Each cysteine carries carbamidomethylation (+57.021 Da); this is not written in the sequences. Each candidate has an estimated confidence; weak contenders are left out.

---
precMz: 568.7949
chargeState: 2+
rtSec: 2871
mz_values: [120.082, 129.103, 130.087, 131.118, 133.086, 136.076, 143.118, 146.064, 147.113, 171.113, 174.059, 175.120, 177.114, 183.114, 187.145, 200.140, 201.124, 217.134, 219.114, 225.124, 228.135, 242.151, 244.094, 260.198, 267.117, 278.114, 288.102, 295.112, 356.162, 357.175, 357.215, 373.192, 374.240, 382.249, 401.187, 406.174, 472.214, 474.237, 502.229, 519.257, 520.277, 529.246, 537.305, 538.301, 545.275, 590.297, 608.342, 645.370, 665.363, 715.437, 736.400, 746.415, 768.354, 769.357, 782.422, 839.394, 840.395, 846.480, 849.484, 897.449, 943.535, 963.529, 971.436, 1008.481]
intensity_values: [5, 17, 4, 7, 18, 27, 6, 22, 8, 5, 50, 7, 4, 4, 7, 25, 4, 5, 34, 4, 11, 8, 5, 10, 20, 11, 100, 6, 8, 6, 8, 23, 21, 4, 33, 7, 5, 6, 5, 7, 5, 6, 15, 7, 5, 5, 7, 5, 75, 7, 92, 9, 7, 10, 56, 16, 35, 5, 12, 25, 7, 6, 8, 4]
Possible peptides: {"[+42.0106]-MNLAGAYNLK": "99%"}
Modified residues: acetylation on the N-terminus
Molecular formula: C50H81N13O15S
Calculated mass: 1135.5696 Da
Mass error: +5.0 ppm
From protein: Cobalamin binding intrinsic factor (CBLIF, P27352)
Species: Homo sapiens
Annotation:
* 129.103 = y1-H2O
* 130.087 = y1-NH3
* 136.076 = Y immonium
* 146.064 = a1
* 147.113 = y1
* 174.059 = b1
* 200.140 = internal NL-CO
* 228.135 = internal NL
* 242.151 = internal LAG
* 260.198 = y2
* 278.114 = internal YN
* 288.102 = b2
* 357.215 = y3-NH3
* 373.192 = a3
* 374.240 = y3
* 401.187 = b3
* 406.174 = internal GAYN
* 520.277 = y4-NH3
* 529.246 = b5
* 537.305 = y4
* 608.342 = y5
* 665.363 = y6
* 736.400 = y7
* 849.484 = y8
* 963.529 = y9

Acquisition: The biological material was derived from Homo sapiens. The experiment used HCD for fragmentation.